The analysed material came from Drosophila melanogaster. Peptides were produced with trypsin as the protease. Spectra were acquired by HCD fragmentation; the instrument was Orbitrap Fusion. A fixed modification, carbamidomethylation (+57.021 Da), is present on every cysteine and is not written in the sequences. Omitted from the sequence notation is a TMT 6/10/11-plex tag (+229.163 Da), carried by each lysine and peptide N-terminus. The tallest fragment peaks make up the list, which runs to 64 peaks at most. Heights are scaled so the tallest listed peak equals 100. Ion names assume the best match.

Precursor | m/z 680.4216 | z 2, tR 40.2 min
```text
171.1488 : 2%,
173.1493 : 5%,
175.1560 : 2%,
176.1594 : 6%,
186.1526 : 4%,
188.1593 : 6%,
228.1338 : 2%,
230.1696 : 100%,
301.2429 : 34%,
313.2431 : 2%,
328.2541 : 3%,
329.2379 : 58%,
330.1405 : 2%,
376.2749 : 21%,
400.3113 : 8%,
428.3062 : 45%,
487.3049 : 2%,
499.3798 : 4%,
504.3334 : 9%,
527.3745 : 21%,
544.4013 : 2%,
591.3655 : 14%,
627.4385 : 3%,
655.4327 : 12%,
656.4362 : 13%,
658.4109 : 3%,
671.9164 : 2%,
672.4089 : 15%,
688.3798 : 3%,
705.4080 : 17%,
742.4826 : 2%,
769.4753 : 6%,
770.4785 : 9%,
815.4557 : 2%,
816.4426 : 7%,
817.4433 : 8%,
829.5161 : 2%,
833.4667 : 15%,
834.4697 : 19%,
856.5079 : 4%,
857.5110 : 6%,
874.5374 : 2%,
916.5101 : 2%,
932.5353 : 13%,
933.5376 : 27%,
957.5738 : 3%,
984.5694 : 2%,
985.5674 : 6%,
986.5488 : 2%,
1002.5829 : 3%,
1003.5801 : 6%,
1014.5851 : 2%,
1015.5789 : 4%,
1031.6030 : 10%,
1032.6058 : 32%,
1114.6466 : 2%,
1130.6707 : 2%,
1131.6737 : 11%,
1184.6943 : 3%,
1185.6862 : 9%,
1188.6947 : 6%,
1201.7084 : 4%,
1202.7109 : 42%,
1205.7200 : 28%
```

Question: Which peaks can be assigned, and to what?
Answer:
m/z 228.1338: int VQ
m/z 230.1696: whole tag
m/z 301.2429: a1
m/z 329.2379: b1
m/z 330.1405: int QNS
m/z 376.2749: y1
m/z 400.3113: a2
m/z 428.3062: b2
m/z 487.3049: y2-NH3
m/z 499.3798: a3
m/z 504.3334: y2
m/z 527.3745: b3
m/z 591.3655: y3
m/z 627.4385: a4
m/z 655.4327: b4
m/z 688.3798: y4-NH3
m/z 705.4080: y4
m/z 769.4753: b5
m/z 815.4557: y5-H2O
m/z 816.4426: y5-NH3
m/z 833.4667: y5
m/z 856.5079: b6
m/z 932.5353: y6
m/z 984.5694: b7
m/z 1014.5851: y7-NH3
m/z 1031.6030: y7

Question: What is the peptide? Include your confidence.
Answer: VVVQNSQK [almost certain]